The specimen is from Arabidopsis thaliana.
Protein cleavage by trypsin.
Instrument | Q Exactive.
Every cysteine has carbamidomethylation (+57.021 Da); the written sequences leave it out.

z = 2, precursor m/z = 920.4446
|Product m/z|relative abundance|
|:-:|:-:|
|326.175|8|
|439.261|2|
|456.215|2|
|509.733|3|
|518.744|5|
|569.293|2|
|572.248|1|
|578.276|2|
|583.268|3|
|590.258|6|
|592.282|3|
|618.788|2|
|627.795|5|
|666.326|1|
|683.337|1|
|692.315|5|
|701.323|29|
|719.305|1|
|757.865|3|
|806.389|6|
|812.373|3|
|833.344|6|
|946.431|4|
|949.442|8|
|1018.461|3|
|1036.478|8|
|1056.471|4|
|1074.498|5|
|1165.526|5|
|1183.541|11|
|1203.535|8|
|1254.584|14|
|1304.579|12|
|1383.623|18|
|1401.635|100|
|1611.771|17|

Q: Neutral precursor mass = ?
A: The expression (m/z − 1.00728) × 2 evaluates to 1838.875 Da.

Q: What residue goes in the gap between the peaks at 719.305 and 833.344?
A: Subtraction gives 114.039, which matches the residue mass of asparagine (N) (114.043).

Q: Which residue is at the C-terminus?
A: Glutamate (E)

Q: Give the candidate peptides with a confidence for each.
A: {"VEPLPTEQLNEHSFAE": "secure, 99%"}

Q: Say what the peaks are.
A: y5 (590.258), y6 (719.305), y7 (833.344), y8 (946.431), y9 (1074.498), y10 (1203.535), y11 (1304.579), y12 (1401.635), y12++ (701.323), y13++ (757.865), y14 (1611.771), y14++ (806.389), b3 (326.175), b4 (439.261), y5-H2O (572.248), y9-H2O (1056.471), y12-H2O (1383.623), y12-H2O++ (692.315), int(PTEQL) (569.293), int(PTEQLN) (683.337)

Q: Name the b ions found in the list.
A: b3 and b4.

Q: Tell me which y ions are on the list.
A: y5, y6, y7, y8, y9, y10, y11, y12, y13 and y14.

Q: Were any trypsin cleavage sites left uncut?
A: It has none.

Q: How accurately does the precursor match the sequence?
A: The calculated m/z comes out at 920.4416, for an error of +3.3 ppm.